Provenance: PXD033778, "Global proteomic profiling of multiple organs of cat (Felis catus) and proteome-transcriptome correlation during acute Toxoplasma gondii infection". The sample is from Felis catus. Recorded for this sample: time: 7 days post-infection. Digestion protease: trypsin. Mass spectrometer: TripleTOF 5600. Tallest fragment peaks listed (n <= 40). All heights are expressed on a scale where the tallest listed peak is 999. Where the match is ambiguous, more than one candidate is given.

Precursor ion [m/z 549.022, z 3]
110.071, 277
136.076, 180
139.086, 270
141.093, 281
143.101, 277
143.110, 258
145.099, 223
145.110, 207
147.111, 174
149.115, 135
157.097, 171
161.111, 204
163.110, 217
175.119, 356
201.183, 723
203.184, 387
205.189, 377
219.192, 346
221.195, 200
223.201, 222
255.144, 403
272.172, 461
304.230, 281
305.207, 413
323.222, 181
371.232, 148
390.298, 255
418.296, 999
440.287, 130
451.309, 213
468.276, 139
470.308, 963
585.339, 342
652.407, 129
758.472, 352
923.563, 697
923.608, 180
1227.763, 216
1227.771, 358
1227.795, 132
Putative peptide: [+304.2054]-IPLK[+304.2054]DVVPR
Estimated probability: 0.99
Elemental formula: C62[13C]14H133N19[15N]2O18; Bond coverage: 5 of 8; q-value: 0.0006; Protein: Tyrosine-protein kinase (CSK, A0ABI8A1D8); Protein positions: 390-398; Taxon: Felis catus; Measured neutral mass: 1644.044 Da; Order not shown by the fragments: P2-K4
Labelled peaks: 175.12: y1 | 255.14: y2-NH3 | 272.17: y2 | 390.30: a1 | 418.30: b1 | 470.31: y4 | 585.34: y5 | 758.47: int. PLK[+304.2054]D | 1227.77: y8